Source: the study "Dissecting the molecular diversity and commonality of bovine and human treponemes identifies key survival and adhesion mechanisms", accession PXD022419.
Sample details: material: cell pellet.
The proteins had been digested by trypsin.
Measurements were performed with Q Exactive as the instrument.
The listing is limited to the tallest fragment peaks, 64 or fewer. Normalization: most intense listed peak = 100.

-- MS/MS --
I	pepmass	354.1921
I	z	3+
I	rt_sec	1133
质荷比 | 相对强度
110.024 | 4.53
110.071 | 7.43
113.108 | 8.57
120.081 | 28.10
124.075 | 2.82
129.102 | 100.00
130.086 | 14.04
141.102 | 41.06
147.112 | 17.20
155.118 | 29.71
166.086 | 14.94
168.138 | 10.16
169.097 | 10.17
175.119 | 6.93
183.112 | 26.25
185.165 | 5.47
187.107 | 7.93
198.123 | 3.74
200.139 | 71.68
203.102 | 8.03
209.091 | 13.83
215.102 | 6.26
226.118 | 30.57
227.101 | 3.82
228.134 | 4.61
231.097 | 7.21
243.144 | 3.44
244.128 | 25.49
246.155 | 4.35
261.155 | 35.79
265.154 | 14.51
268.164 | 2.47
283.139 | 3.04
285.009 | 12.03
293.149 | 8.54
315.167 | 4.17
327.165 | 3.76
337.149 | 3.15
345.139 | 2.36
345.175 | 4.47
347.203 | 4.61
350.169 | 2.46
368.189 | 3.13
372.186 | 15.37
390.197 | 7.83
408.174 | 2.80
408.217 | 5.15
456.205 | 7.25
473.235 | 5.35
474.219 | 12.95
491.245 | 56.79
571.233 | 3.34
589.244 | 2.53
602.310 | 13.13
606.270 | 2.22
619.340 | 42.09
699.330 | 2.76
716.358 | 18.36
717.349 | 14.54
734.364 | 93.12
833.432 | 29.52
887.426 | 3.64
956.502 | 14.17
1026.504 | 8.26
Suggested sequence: NIVDKTENK, probability 99%
Elemental formula: C44H77N13O17
Precursor mass error: -1.5 ppm
Bonds covered: 7 of 8
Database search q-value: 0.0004
Source protein: Sodium/glutamate symporter (HMPREF9195_01427, A0AA87NRC1)
Position in protein: 265-273
Stretches of unproven order: N1-I2
Assigned peaks:
129.102,y1-H2O
130.086,y1-NH3
147.112,y1
187.107,internal VD-CO
200.139,a2
203.102,internal TE-CO
215.102,internal VD
228.134,b2
231.097,internal TE
243.144,y2-H2O
244.128,y2-NH3
261.155,y2
327.165,internal DKT-H2O
345.139,internal TEN
345.175,internal DKT
372.186,y3-H2O
390.197,y3
408.217,y7-H2O^2
473.235,y4-H2O
474.219,y4-NH3
491.245,y4
602.310,y5-NH3
619.340,y5
716.358,y6-H2O
734.364,y6
833.432,y7